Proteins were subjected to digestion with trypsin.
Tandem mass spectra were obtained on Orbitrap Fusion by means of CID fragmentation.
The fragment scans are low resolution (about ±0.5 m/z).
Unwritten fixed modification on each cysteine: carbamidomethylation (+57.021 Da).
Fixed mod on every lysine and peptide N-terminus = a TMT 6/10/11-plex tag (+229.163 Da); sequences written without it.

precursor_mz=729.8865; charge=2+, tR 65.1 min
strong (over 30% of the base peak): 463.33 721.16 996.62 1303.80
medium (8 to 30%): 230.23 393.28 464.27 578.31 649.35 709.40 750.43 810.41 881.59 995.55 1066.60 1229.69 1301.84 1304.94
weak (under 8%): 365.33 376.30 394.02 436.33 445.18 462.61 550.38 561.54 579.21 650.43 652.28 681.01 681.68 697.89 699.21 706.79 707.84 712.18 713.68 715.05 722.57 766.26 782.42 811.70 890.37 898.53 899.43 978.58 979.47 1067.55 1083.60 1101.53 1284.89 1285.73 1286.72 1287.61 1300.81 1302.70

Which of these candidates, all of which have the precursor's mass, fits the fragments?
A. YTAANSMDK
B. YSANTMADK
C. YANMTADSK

Candidate C, YANMTADSK.

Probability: 0.99
Peak labels:
| m/z | ion |
|---|---|
| 365.33 | a1+ |
| 376.30 | y1+ |
| 393.28 | b1+ |
| 436.33 | a2+ |
| 463.33 | y2+ |
| 464.27 | b2+ |
| 550.38 | a3+ |
| 578.31 | y3+ or b3+ |
| 649.35 | y4+ |
| 650.43 | y4+ 13C |
| 709.40 | b4+ |
| 721.16 | precursor-H2O++ |
| 750.43 | y5+ |
| 810.41 | b5+ |
| 881.59 | y6+ or b6+ |
| 979.47 | b7-NH3+ |
| 995.55 | y7+ |
| 996.62 | b7+ |
| 1066.60 | y8+ |
| 1067.55 | y8+ 13C |
| 1083.60 | b8+ |